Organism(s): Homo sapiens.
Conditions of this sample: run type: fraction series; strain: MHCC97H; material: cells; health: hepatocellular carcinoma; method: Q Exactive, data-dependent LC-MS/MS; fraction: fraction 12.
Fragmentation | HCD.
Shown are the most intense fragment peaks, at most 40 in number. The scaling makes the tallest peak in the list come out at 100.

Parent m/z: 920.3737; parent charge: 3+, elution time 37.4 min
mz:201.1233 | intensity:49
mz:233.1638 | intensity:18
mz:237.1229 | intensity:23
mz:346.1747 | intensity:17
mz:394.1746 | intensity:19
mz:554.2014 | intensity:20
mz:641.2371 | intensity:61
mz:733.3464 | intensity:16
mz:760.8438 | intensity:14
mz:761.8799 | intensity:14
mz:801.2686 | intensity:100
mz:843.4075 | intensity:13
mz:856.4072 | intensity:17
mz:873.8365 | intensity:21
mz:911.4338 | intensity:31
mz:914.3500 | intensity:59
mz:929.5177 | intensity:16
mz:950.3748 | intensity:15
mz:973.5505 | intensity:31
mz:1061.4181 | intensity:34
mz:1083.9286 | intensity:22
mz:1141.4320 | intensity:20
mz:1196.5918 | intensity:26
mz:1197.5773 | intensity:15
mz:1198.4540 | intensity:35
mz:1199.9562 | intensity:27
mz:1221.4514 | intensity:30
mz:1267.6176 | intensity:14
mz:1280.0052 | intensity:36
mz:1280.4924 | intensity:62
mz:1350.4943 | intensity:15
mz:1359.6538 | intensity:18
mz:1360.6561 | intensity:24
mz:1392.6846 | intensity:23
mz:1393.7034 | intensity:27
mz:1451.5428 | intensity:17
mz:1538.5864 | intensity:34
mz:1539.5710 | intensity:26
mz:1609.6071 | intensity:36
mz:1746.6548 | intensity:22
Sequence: VTYNN(deam)FSWHASTEC(cam)FLC(cam)SC(cam)C(cam)SK (75%) / VTYN(deam)NFSWHASTEC(cam)FLC(cam)SC(cam)C(cam)SK (20%)
Positional isomers that this scan does not fully resolve.
Protein: Testin (TES, Q9UGI8)
Protein positions: 375-396
Assignments (top candidate):
394.1746	y3
554.2014	y4
641.2371	y5
801.2686	y6
914.3500	y7
1061.4181	y8
1221.4514	y9
1350.4943	y10
1451.5428	y11
1538.5864	y12
1609.6071	y13
1746.6548	y14
873.8365	y14(2+)
1083.9286	y17(2+)
1141.4320	y18(2+)
1198.4540	y19(2+)
1280.0052	y20(2+)
201.1233	b2
346.1747	b3-H2O